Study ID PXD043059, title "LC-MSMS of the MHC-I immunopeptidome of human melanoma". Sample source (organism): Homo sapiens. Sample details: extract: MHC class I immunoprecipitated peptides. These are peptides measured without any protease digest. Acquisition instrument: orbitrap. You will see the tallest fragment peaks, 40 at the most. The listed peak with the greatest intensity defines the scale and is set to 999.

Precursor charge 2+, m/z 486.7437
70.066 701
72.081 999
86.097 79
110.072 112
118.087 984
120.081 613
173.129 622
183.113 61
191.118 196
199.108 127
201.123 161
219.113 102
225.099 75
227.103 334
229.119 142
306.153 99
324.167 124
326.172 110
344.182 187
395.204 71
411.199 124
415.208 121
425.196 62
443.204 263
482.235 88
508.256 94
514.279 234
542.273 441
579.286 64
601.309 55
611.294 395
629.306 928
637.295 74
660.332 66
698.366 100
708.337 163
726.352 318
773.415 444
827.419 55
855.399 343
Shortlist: {"FASHVSPEV": "confident"}
Modifications: none; Formula: C44H65N11O14; Calculated monoisotopic mass: 971.4712 Da; Precursor error: +1.6 ppm; Backbone bonds with an ion: 6 of 8; Protein match: ADP-ribosylation factor GTPase-activating protein 3 (ARFGAP3, Q9NP61); Order not shown by the fragments: F1-A2, S3-H4
Explained peaks: [(70.07, "imm P"), (72.08, "imm V"), (110.07, "imm H"), (118.09, "y1"), (120.08, "imm F"), (191.12, "a2"), (199.11, "internal PE-CO"), (219.11, "b2"), (225.10, "internal SH"), (227.10, "internal PE"), (229.12, "y2-H2O"), (306.15, "b6-H2O++"), (324.17, "internal SHV"), (326.17, "y3-H2O"), (344.18, "y3"), (395.20, "internal ASHV"), (411.20, "internal SHVS"), (415.21, "a4"), (425.20, "b4-H2O"), (443.20, "b4"), (514.28, "a5"), (542.27, "b5"), (601.31, "a6"), (611.29, "b6-H2O"), (629.31, "b6"), (698.37, "a7"), (726.35, "b7"), (855.40, "b8")]